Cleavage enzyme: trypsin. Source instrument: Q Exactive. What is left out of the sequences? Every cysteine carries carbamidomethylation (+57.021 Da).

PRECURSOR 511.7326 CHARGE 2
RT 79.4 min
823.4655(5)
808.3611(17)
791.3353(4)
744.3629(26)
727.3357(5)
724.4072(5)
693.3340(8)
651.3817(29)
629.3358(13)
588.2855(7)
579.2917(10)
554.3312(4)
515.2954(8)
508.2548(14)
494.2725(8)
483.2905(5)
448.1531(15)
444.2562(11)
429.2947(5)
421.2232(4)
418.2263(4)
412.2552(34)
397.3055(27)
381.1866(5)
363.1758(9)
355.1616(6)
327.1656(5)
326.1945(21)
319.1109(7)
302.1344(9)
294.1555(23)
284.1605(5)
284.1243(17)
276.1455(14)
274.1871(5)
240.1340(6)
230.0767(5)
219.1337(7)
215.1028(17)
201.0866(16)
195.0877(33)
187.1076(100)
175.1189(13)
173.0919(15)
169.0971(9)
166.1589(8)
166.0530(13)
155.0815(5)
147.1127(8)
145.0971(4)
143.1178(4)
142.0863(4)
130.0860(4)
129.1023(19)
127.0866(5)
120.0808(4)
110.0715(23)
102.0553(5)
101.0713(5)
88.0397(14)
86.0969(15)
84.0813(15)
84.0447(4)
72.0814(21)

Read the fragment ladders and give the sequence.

Neutral mass 1021.451 Da (precursor m/z 511.7326, 2+).

y series read C-terminus first; origin at water plus a proton (19.018):
y1 175.1189: +156.1011 = R
y2 274.1871: +99.0682 = V
y3 421.2232: +147.0361 = M(+15.99)
y4 508.2548: +87.0316 = S
y5 579.2917: +71.0369 = A
y6 693.3340: +114.0423 = N
y7 808.3611: +115.0271 = D
Final y -> MH+: 214.10 = a gap that may be D + V (this step gives no order)

So far the sequence reads <gap 214.10>DNASM[Oxidation]VR, with masses in place of the unread parts.

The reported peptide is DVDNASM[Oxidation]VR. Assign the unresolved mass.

DV weighs 214.095, for the gap of 214.10.
Calculated mass 1021.450 Da; observed 1021.451 Da.

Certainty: secure
Peak assignments:
a2	187.1076
y7-CH4SO	744.3629
imm V	72.0814
y7	808.3611
b2	215.1028
y4	508.2548
a1	88.0397
y6-CH4SO	629.3358
y1	175.1189
y4-CH4SO	444.2562
y5	579.2917
a3	302.1344
y5-CH4SO	515.2954
y6	693.3340
y2	274.1871
y3	421.2232
y7-NH3	791.3353